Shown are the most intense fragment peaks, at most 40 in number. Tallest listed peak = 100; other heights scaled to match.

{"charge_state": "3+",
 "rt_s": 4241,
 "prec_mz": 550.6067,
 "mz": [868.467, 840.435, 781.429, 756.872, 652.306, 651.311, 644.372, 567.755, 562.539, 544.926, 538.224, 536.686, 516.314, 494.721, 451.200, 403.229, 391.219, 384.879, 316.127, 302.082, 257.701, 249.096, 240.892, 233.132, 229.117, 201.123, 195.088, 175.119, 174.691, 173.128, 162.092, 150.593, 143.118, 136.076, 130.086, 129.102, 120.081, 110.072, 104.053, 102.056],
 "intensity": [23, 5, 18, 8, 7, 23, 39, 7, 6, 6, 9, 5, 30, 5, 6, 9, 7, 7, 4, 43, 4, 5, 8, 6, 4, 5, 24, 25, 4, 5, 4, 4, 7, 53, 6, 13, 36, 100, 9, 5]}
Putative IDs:
1. HGLDDLMSHQLVER (99%)
Elemental formula: C69H112N22O23S | Calculated monoisotopic mass: 1648.7991 Da | Precursor error: -0.5 ppm | Observed mass: 1648.798 Da
Fragment ions:
102.056 → E immonium
104.053 → M immonium
110.072 → H immonium
175.119 → y1
195.088 → b2
201.123 → LD-CO internal
229.117 → LD internal
391.219 → y6++
403.229 → y3
494.721 → b9-H2O++
516.314 → y4
538.224 → b5
544.926 → precursor-NH3+++
567.755 → b10++
644.372 → y5
651.311 → b6
756.872 → y13++
781.429 → y6
868.467 → y7

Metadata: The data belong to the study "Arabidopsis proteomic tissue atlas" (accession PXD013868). The sample was taken from Arabidopsis thaliana. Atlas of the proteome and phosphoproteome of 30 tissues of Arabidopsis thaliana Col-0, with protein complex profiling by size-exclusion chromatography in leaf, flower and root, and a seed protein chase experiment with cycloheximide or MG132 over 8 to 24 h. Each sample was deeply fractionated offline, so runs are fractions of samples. Recorded for this sample: strain: Columbia-0; genotype: wild type. Digestion protease: trypsin. Run on Q Exactive HF, fragmented with HCD.